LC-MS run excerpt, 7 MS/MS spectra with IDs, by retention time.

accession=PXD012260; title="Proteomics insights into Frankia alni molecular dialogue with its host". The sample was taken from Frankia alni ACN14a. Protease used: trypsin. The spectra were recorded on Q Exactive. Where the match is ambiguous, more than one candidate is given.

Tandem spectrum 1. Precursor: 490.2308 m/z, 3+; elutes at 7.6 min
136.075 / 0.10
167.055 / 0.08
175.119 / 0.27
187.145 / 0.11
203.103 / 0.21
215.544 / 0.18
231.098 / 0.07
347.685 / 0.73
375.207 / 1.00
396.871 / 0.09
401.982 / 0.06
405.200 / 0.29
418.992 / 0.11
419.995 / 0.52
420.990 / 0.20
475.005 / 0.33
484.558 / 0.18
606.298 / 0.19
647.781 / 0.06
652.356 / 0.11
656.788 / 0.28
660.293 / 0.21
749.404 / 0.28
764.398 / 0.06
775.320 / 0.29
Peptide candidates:
1) RATESDDAYRER 90%
Species: Frankia alni
Measured neutral mass: 1467.671 Da
Annotation:
136.075 / 0.10 (immonium Y)
167.055 / 0.08 (n/a)
175.119 / 0.27 (y1)
187.145 / 0.11 (n/a)
203.103 / 0.21 (internal-TE-CO)
215.544 / 0.18 (n/a)
231.098 / 0.07 (internal-TE)
347.685 / 0.73 (y5²⁺)
375.207 / 1.00 (n/a)
396.871 / 0.09 (n/a)
401.982 / 0.06 (n/a)
405.200 / 0.29 (y6²⁺)
418.992 / 0.11 (n/a)
419.995 / 0.52 (n/a)
420.990 / 0.20 (n/a)
475.005 / 0.33 (n/a)
484.558 / 0.18 (precursor-NH3³⁺)
606.298 / 0.19 (y4-NH3)
647.781 / 0.06 (b11²⁺)
652.356 / 0.11 (n/a)
656.788 / 0.28 (y11²⁺)
660.293 / 0.21 (b6)
749.404 / 0.28 (n/a)
764.398 / 0.06 (n/a)
775.320 / 0.29 (b7)

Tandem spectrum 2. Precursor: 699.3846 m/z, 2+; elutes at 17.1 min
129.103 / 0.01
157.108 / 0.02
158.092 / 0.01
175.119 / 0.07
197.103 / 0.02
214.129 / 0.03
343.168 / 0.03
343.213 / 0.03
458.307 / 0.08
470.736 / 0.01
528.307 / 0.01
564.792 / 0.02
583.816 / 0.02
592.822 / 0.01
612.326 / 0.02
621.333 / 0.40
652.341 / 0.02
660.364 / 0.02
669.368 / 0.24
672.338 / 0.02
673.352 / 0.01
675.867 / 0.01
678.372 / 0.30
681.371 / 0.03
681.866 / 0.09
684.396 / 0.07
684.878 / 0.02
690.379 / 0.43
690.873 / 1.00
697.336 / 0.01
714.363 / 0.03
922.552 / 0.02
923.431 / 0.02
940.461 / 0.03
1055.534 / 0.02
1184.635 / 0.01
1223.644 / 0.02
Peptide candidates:
1) GREQSRPELGIR 90%
Species: Frankia alni
Measured neutral mass: 1396.755 Da
Annotation:
129.103 / 0.01 (n/a)
157.108 / 0.02 (y1-H2O)
158.092 / 0.01 (y1-NH3)
175.119 / 0.07 (y1)
197.103 / 0.02 (b2-NH3)
214.129 / 0.03 (b2)
343.168 / 0.03 (b3)
343.213 / 0.03 (n/a)
458.307 / 0.08 (y4)
470.736 / 0.01 (b8²⁺)
528.307 / 0.01 (y9²⁺)
564.792 / 0.02 (n/a)
583.816 / 0.02 (y10-H2O²⁺)
592.822 / 0.01 (y10²⁺)
612.326 / 0.02 (b11²⁺)
621.333 / 0.40 (n/a)
652.341 / 0.02 (n/a)
660.364 / 0.02 (n/a)
669.368 / 0.24 (n/a)
672.338 / 0.02 (n/a)
673.352 / 0.01 (n/a)
675.867 / 0.01 (n/a)
678.372 / 0.30 (n/a)
681.371 / 0.03 (n/a)
681.866 / 0.09 (n/a)
684.396 / 0.07 (y6)
684.878 / 0.02 (n/a)
690.379 / 0.43 (precursor-H2O²⁺)
690.873 / 1.00 (precursor-NH3²⁺)
697.336 / 0.01 (b6-NH3)
714.363 / 0.03 (b6)
922.552 / 0.02 (n/a)
923.431 / 0.02 (b8-NH3)
940.461 / 0.03 (b8)
1055.534 / 0.02 (n/a)
1184.635 / 0.01 (y10)
1223.644 / 0.02 (b11)

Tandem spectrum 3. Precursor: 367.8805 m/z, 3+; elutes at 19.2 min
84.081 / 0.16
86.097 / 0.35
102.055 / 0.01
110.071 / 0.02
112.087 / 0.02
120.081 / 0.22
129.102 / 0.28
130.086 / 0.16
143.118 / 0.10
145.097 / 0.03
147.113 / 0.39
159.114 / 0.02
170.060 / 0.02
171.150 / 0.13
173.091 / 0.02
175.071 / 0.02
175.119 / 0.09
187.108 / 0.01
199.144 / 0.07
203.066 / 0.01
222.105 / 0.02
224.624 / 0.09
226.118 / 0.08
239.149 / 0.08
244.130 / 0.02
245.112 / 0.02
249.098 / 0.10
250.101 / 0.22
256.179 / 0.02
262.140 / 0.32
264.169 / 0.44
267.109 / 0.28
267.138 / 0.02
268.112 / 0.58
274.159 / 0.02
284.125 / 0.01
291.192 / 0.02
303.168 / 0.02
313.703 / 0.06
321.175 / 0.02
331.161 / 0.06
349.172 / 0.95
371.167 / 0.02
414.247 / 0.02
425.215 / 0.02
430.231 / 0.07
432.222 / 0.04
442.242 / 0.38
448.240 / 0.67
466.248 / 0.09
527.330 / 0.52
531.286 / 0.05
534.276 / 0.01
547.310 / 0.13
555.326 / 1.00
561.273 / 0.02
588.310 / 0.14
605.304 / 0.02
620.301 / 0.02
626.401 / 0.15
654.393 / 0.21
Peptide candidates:
1) VREGLVVSDK 99%
Species: Frankia alni
Measured neutral mass: 1100.620 Da
Annotation:
84.081 / 0.16 (immonium K-NH3)
86.097 / 0.35 (immonium L/I)
102.055 / 0.01 (immonium E)
110.071 / 0.02 (n/a)
112.087 / 0.02 (immonium R-NH3)
120.081 / 0.22 (b2-NH3²⁺)
129.102 / 0.28 (y1-H2O)
130.086 / 0.16 (y1-NH3)
143.118 / 0.10 (n/a)
145.097 / 0.03 (n/a)
147.113 / 0.39 (y1)
159.114 / 0.02 (internal-VS-CO)
170.060 / 0.02 (n/a)
171.150 / 0.13 (internal-VV-CO)
173.091 / 0.02 (n/a)
175.071 / 0.02 (internal-SD-CO)
175.119 / 0.09 (n/a)
187.108 / 0.01 (internal-VS)
199.144 / 0.07 (internal-VV)
203.066 / 0.01 (internal-SD)
222.105 / 0.02 (n/a)
224.624 / 0.09 (y4²⁺)
226.118 / 0.08 (n/a)
239.149 / 0.08 (b2-NH3)
244.130 / 0.02 (y2-H2O)
245.112 / 0.02 (y2-NH3)
249.098 / 0.10 (n/a)
250.101 / 0.22 (n/a)
256.179 / 0.02 (b2)
262.140 / 0.32 (y2)
264.169 / 0.44 (n/a)
267.109 / 0.28 (n/a)
267.138 / 0.02 (n/a)
268.112 / 0.58 (n/a)
274.159 / 0.02 (y5²⁺)
284.125 / 0.01 (n/a)
291.192 / 0.02 (n/a)
303.168 / 0.02 (n/a)
313.703 / 0.06 (n/a)
321.175 / 0.02 (n/a)
331.161 / 0.06 (y3-H2O)
349.172 / 0.95 (y3)
371.167 / 0.02 (n/a)
414.247 / 0.02 (a4)
425.215 / 0.02 (b4-NH3)
430.231 / 0.07 (y4-H2O)
432.222 / 0.04 (n/a)
442.242 / 0.38 (b4)
448.240 / 0.67 (y4)
466.248 / 0.09 (n/a)
527.330 / 0.52 (a5)
531.286 / 0.05 (n/a)
534.276 / 0.01 (n/a)
547.310 / 0.13 (y5)
555.326 / 1.00 (b5)
561.273 / 0.02 (n/a)
588.310 / 0.14 (n/a)
605.304 / 0.02 (n/a)
620.301 / 0.02 (n/a)
626.401 / 0.15 (a6)
654.393 / 0.21 (b6)

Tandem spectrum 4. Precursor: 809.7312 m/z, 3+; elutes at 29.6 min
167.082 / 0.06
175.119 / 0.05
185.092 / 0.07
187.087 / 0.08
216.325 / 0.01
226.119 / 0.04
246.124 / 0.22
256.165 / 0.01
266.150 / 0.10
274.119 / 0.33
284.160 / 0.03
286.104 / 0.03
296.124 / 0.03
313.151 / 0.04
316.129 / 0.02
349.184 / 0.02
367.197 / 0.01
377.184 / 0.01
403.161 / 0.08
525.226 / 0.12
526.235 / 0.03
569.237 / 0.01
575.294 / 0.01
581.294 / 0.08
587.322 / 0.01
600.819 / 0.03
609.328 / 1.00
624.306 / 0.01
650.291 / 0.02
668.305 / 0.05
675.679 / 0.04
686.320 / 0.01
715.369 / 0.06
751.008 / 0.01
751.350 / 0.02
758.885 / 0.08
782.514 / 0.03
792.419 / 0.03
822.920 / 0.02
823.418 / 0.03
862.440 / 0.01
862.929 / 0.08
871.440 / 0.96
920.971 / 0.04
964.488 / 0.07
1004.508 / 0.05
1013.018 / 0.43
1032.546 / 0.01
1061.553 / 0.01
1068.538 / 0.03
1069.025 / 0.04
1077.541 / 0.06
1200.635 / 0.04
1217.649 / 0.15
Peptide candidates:
1) SWEPSVPQSPDPAPHRAPTTNR 90%
Species: Frankia alni
Measured neutral mass: 2426.172 Da
Annotation:
167.082 / 0.06 (internal-PS-H2O)
175.119 / 0.05 (y1)
185.092 / 0.07 (internal-PS)
187.087 / 0.08 (n/a)
216.325 / 0.01 (n/a)
226.119 / 0.04 (internal-PQ)
246.124 / 0.22 (a2)
256.165 / 0.01 (n/a)
266.150 / 0.10 (internal-PAP)
274.119 / 0.33 (b2)
284.160 / 0.03 (internal-PSV)
286.104 / 0.03 (n/a)
296.124 / 0.03 (n/a)
313.151 / 0.04 (internal-PQS)
316.129 / 0.02 (internal-WE)
349.184 / 0.02 (n/a)
367.197 / 0.01 (n/a)
377.184 / 0.01 (n/a)
403.161 / 0.08 (b3)
525.226 / 0.12 (n/a)
526.235 / 0.03 (n/a)
569.237 / 0.01 (b5-H2O)
575.294 / 0.01 (n/a)
581.294 / 0.08 (n/a)
587.322 / 0.01 (n/a)
600.819 / 0.03 (y11-NH3²⁺)
609.328 / 1.00 (y11²⁺)
624.306 / 0.01 (n/a)
650.291 / 0.02 (n/a)
668.305 / 0.05 (b6-H2O)
675.679 / 0.04 (y19³⁺)
686.320 / 0.01 (b6)
715.369 / 0.06 (y13²⁺)
751.008 / 0.01 (n/a)
751.350 / 0.02 (n/a)
758.885 / 0.08 (y14²⁺)
782.514 / 0.03 (n/a)
792.419 / 0.03 (n/a)
822.920 / 0.02 (y15²⁺)
823.418 / 0.03 (y15²⁺+i)
862.440 / 0.01 (y16-H2O²⁺)
862.929 / 0.08 (y16-NH3²⁺)
871.440 / 0.96 (y16²⁺)
920.971 / 0.04 (y17²⁺)
964.488 / 0.07 (y18²⁺)
1004.508 / 0.05 (y19-NH3²⁺)
1013.018 / 0.43 (y19²⁺)
1032.546 / 0.01 (n/a)
1061.553 / 0.01 (n/a)
1068.538 / 0.03 (y20-H2O²⁺)
1069.025 / 0.04 (y20-NH3²⁺)
1077.541 / 0.06 (y20²⁺)
1200.635 / 0.04 (n/a)
1217.649 / 0.15 (y11)

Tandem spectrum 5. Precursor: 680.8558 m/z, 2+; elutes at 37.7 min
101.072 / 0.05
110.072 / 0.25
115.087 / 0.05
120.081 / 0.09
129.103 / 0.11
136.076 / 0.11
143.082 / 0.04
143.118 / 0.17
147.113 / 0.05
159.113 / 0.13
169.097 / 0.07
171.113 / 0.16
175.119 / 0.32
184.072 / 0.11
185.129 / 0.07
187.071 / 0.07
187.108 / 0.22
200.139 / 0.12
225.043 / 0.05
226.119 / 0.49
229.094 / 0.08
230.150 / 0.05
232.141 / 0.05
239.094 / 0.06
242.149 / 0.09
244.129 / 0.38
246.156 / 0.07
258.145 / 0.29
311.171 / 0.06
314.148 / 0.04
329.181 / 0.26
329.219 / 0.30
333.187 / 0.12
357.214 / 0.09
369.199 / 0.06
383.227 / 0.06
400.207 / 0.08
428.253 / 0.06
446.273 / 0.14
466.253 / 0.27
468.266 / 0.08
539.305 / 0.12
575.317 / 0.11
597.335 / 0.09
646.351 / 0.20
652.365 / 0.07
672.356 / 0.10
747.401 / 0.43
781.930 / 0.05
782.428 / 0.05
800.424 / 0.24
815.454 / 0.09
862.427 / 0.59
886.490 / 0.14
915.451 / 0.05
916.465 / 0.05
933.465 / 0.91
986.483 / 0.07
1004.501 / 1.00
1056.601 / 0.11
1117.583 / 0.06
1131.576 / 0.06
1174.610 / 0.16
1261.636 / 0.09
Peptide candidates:
1) VSGLAADTAELSAR 99%
Species: Frankia alni
Measured neutral mass: 1359.697 Da
Annotation:
101.072 / 0.05 (n/a)
110.072 / 0.25 (n/a)
115.087 / 0.05 (internal-AA-CO)
120.081 / 0.09 (n/a)
129.103 / 0.11 (n/a)
136.076 / 0.11 (n/a)
143.082 / 0.04 (internal-AA)
143.118 / 0.17 (internal-GL-CO)
147.113 / 0.05 (n/a)
159.113 / 0.13 (a2)
169.097 / 0.07 (b2-H2O)
171.113 / 0.16 (internal-GL)
175.119 / 0.32 (y1)
184.072 / 0.11 (n/a)
185.129 / 0.07 (internal-LA)
187.071 / 0.07 (internal-AD)
187.108 / 0.22 (b2)
200.139 / 0.12 (n/a)
225.043 / 0.05 (n/a)
226.119 / 0.49 (b3-H2O)
229.094 / 0.08 (n/a)
230.150 / 0.05 (n/a)
232.141 / 0.05 (n/a)
239.094 / 0.06 (n/a)
242.149 / 0.09 (internal-GLA)
244.129 / 0.38 (b3)
246.156 / 0.07 (y2)
258.145 / 0.29 (internal-SGL)
311.171 / 0.06 (n/a)
314.148 / 0.04 (n/a)
329.181 / 0.26 (internal-SGLA)
329.219 / 0.30 (a4)
333.187 / 0.12 (y3)
357.214 / 0.09 (b4)
369.199 / 0.06 (n/a)
383.227 / 0.06 (n/a)
400.207 / 0.08 (n/a)
428.253 / 0.06 (b5)
446.273 / 0.14 (y4)
466.253 / 0.27 (n/a)
468.266 / 0.08 (n/a)
539.305 / 0.12 (n/a)
575.317 / 0.11 (y5)
597.335 / 0.09 (n/a)
646.351 / 0.20 (y6)
652.365 / 0.07 (n/a)
672.356 / 0.10 (n/a)
747.401 / 0.43 (y7)
781.930 / 0.05 (n/a)
782.428 / 0.05 (n/a)
800.424 / 0.24 (n/a)
815.454 / 0.09 (n/a)
862.427 / 0.59 (y8)
886.490 / 0.14 (n/a)
915.451 / 0.05 (b10)
916.465 / 0.05 (n/a)
933.465 / 0.91 (y9)
986.483 / 0.07 (y10-H2O)
1004.501 / 1.00 (y10)
1056.601 / 0.11 (n/a)
1117.583 / 0.06 (y11)
1131.576 / 0.06 (n/a)
1174.610 / 0.16 (y12)
1261.636 / 0.09 (y13)

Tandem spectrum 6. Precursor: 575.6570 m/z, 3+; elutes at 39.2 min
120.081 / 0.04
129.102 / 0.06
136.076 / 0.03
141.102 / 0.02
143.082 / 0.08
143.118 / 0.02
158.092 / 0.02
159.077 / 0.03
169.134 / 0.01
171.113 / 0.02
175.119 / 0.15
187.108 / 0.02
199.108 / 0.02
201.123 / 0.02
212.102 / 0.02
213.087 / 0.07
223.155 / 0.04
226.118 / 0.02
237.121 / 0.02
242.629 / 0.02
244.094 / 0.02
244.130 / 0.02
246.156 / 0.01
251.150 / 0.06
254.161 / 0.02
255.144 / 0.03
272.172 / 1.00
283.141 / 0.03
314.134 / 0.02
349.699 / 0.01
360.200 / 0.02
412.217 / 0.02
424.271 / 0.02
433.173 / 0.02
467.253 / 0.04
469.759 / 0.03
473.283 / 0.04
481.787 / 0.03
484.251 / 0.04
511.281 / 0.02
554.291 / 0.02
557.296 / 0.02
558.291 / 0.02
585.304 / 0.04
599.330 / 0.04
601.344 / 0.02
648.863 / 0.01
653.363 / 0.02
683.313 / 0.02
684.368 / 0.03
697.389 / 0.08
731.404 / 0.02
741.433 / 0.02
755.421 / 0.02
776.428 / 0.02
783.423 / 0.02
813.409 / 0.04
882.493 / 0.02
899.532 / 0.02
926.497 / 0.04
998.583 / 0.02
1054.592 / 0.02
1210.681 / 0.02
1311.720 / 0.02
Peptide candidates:
1) AATGTGLVKLEVTPDPR 99%
Species: Frankia alni
Measured neutral mass: 1723.949 Da
Annotation:
120.081 / 0.04 (n/a)
129.102 / 0.06 (n/a)
136.076 / 0.03 (n/a)
141.102 / 0.02 (n/a)
143.082 / 0.08 (b2)
143.118 / 0.02 (internal-GL-CO)
158.092 / 0.02 (y1-NH3)
159.077 / 0.03 (internal-TG)
169.134 / 0.01 (n/a)
171.113 / 0.02 (internal-GL)
175.119 / 0.15 (y1)
187.108 / 0.02 (n/a)
199.108 / 0.02 (internal-TP)
201.123 / 0.02 (internal-VT)
212.102 / 0.02 (n/a)
213.087 / 0.07 (internal-PD)
223.155 / 0.04 (n/a)
226.118 / 0.02 (b3-H2O)
237.121 / 0.02 (n/a)
242.629 / 0.02 (y4²⁺)
244.094 / 0.02 (n/a)
244.130 / 0.02 (b3)
246.156 / 0.01 (n/a)
251.150 / 0.06 (n/a)
254.161 / 0.02 (y2-H2O)
255.144 / 0.03 (y2-NH3)
272.172 / 1.00 (y2)
283.141 / 0.03 (b4-H2O)
314.134 / 0.02 (internal-TPD)
349.699 / 0.01 (n/a)
360.200 / 0.02 (n/a)
412.217 / 0.02 (n/a)
424.271 / 0.02 (n/a)
433.173 / 0.02 (n/a)
467.253 / 0.04 (n/a)
469.759 / 0.03 (n/a)
473.283 / 0.04 (n/a)
481.787 / 0.03 (n/a)
484.251 / 0.04 (y4)
511.281 / 0.02 (n/a)
554.291 / 0.02 (b7-H2O)
557.296 / 0.02 (n/a)
558.291 / 0.02 (n/a)
585.304 / 0.04 (y5)
599.330 / 0.04 (n/a)
601.344 / 0.02 (n/a)
648.863 / 0.01 (n/a)
653.363 / 0.02 (b8-H2O)
683.313 / 0.02 (n/a)
684.368 / 0.03 (y6)
697.389 / 0.08 (n/a)
731.404 / 0.02 (n/a)
741.433 / 0.02 (n/a)
755.421 / 0.02 (n/a)
776.428 / 0.02 (n/a)
783.423 / 0.02 (y15-NH3²⁺)
813.409 / 0.04 (y7)
882.493 / 0.02 (n/a)
899.532 / 0.02 (n/a)
926.497 / 0.04 (y8)
998.583 / 0.02 (n/a)
1054.592 / 0.02 (y9)
1210.681 / 0.02 (n/a)
1311.720 / 0.02 (n/a)

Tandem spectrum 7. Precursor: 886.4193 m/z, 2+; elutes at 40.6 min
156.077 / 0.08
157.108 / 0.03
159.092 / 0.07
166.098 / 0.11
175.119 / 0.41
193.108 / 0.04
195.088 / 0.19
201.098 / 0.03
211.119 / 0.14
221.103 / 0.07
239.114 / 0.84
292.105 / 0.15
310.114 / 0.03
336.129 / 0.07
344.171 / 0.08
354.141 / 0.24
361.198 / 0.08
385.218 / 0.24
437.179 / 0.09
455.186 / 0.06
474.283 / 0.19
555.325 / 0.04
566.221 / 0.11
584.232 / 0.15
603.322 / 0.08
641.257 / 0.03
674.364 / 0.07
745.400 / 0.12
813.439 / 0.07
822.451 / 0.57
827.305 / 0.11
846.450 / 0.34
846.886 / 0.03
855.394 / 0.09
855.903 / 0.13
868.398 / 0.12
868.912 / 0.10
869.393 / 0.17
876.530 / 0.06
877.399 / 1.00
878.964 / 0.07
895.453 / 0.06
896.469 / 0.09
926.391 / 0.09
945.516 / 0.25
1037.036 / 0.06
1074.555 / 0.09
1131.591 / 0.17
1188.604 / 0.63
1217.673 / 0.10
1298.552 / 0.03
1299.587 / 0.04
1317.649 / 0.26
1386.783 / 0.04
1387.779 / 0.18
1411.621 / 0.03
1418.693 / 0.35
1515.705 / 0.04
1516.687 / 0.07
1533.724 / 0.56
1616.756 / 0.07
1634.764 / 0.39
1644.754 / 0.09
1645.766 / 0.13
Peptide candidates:
1) HTDTEGGEVTAAELWR 99%
Species: Frankia alni
Measured neutral mass: 1770.824 Da
Annotation:
156.077 / 0.08 (n/a)
157.108 / 0.03 (y1-H2O)
159.092 / 0.07 (immonium W)
166.098 / 0.11 (n/a)
175.119 / 0.41 (y1)
193.108 / 0.04 (n/a)
195.088 / 0.19 (n/a)
201.098 / 0.03 (n/a)
211.119 / 0.14 (a2)
221.103 / 0.07 (b2-H2O)
239.114 / 0.84 (b2)
292.105 / 0.15 (n/a)
310.114 / 0.03 (n/a)
336.129 / 0.07 (b3-H2O)
344.171 / 0.08 (y2-NH3)
354.141 / 0.24 (b3)
361.198 / 0.08 (y2)
385.218 / 0.24 (n/a)
437.179 / 0.09 (b4-H2O)
455.186 / 0.06 (b4)
474.283 / 0.19 (y3)
555.325 / 0.04 (n/a)
566.221 / 0.11 (b5-H2O)
584.232 / 0.15 (b5)
603.322 / 0.08 (y4)
641.257 / 0.03 (b6)
674.364 / 0.07 (y5)
745.400 / 0.12 (y6)
813.439 / 0.07 (n/a)
822.451 / 0.57 (n/a)
827.305 / 0.11 (n/a)
846.450 / 0.34 (y7)
846.886 / 0.03 (n/a)
855.394 / 0.09 (n/a)
855.903 / 0.13 (n/a)
868.398 / 0.12 (n/a)
868.912 / 0.10 (n/a)
869.393 / 0.17 (n/a)
876.530 / 0.06 (n/a)
877.399 / 1.00 (n/a)
878.964 / 0.07 (n/a)
895.453 / 0.06 (n/a)
896.469 / 0.09 (n/a)
926.391 / 0.09 (b9)
945.516 / 0.25 (y8)
1037.036 / 0.06 (n/a)
1074.555 / 0.09 (y9)
1131.591 / 0.17 (y10)
1188.604 / 0.63 (y11)
1217.673 / 0.10 (n/a)
1298.552 / 0.03 (b13)
1299.587 / 0.04 (n/a)
1317.649 / 0.26 (y12)
1386.783 / 0.04 (n/a)
1387.779 / 0.18 (n/a)
1411.621 / 0.03 (b14)
1418.693 / 0.35 (y13)
1515.705 / 0.04 (y14-H2O)
1516.687 / 0.07 (y14-NH3)
1533.724 / 0.56 (y14)
1616.756 / 0.07 (y15-H2O)
1634.764 / 0.39 (y15)
1644.754 / 0.09 (n/a)
1645.766 / 0.13 (n/a)
Further peaks fit a co-eluting peptide: RLDAVPGADRLPYSLK/2 at m/z 886.00, with 385.218 b3 | 555.325 b5 | 876.530 y7 | 1386.783 y13